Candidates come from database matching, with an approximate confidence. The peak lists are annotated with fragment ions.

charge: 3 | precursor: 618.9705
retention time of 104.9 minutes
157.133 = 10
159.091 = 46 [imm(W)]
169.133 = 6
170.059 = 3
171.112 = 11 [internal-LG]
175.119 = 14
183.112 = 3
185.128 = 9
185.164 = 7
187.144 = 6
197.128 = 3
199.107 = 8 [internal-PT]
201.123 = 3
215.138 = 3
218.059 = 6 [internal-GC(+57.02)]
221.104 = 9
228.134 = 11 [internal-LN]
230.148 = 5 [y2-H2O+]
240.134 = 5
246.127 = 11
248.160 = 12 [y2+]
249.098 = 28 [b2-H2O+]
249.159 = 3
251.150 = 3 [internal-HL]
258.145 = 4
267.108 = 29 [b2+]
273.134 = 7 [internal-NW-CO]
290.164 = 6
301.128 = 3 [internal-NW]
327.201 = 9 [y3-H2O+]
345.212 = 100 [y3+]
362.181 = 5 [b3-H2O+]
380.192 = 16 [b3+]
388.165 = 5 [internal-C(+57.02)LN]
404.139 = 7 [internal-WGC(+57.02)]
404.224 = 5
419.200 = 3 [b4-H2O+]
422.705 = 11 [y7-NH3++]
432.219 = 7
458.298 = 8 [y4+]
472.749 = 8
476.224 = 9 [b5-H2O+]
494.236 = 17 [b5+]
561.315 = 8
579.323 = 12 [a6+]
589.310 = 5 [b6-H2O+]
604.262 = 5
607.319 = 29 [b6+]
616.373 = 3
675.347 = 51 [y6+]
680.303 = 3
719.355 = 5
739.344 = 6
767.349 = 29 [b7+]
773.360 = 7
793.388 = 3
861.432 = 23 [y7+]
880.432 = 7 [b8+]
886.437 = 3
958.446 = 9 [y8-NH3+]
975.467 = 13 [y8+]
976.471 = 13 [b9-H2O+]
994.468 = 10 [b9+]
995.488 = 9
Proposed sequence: EHLGGIC(+57.02)LNWGC(+57.02)IPTK - 0.99
PTMs: carbamidomethylation on C7 and carbamidomethylation on C12
Calculated mass: 1853.8917 Da
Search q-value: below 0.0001
Source protein: Dihydrolipoyl dehydrogenase (SPO2222, Q5LRA7)
Residues: 37-52
Taxon: Ruegeria pomeroyi
Precursor neutral mass: 1853.890 Da
Stretches of unproven order: E1-H2, G11-C12, T15-K16

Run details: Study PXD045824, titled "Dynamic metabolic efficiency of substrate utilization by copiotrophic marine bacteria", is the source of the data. The study covers Alteromonas macleodii and Ruegeria pomeroyi DSS-3. The protease used was trypsin. Acquisition instrument: Orbitrap Fusion.